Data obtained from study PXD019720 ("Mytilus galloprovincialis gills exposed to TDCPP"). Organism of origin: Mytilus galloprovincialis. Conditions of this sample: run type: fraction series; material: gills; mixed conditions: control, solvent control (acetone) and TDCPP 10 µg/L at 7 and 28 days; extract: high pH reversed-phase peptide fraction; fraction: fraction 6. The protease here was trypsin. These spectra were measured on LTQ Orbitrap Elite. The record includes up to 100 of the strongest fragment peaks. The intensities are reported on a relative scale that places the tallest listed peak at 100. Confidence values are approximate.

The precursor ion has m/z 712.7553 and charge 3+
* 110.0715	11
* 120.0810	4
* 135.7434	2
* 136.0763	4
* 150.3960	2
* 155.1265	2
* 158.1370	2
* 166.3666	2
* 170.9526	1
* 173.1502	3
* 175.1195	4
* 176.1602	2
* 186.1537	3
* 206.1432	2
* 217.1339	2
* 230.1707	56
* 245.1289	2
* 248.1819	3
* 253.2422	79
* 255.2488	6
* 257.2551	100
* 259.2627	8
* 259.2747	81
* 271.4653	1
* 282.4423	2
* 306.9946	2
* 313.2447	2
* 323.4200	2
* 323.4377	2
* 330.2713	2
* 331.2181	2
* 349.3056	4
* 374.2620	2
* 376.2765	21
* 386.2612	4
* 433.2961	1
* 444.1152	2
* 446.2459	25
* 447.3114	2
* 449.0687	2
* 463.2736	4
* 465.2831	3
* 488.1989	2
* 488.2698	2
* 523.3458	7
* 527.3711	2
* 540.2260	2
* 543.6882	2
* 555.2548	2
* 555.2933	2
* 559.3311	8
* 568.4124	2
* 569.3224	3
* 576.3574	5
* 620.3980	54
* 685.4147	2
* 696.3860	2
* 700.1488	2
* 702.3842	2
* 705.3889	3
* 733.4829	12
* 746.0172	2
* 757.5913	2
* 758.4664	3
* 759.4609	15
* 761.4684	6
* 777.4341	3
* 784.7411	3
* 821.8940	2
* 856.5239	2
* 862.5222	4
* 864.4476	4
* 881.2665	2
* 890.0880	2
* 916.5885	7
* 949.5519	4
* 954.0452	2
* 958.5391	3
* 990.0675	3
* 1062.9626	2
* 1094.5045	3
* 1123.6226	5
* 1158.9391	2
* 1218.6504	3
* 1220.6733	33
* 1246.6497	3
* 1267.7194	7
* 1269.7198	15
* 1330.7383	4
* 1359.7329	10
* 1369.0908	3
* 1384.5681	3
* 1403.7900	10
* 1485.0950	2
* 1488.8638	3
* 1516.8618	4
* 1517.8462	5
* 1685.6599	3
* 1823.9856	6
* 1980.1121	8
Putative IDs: {"[TMT6plex]-TDLK[TMT6plex]PSSSELPFK[TMT6plex]": "very high, 99%"}
Modified residues: a TMT 6/10/11-plex tag on the N-terminus, a TMT 6/10/11-plex tag on K4 and a TMT 6/10/11-plex tag on K13 | Elemental formula: C89[13C]12H165N18[15N]3O28 | Calculated monoisotopic mass: 2135.2447 Da | Share of listed intensity explained: 34% | Cleavages seen: 11 of 12 | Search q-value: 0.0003 | Measured neutral mass: 2135.244 Da | Order not shown by the fragments: none
Annotation: 120.0810: Imm-F; 230.1707: tag ion; 331.2181: b1; 376.2765: y1; 446.2459: b2; 488.1989: int. PSSSE; 523.3458: y2; 559.3311: b3; 620.3980: y3; 733.4829: y4; 862.5222: y5; 916.5885: b4; 949.5519: y6; 1123.6226: y8; 1220.6733: y9; 1403.7900: b9; 1488.8638: a10; 1516.8618: b10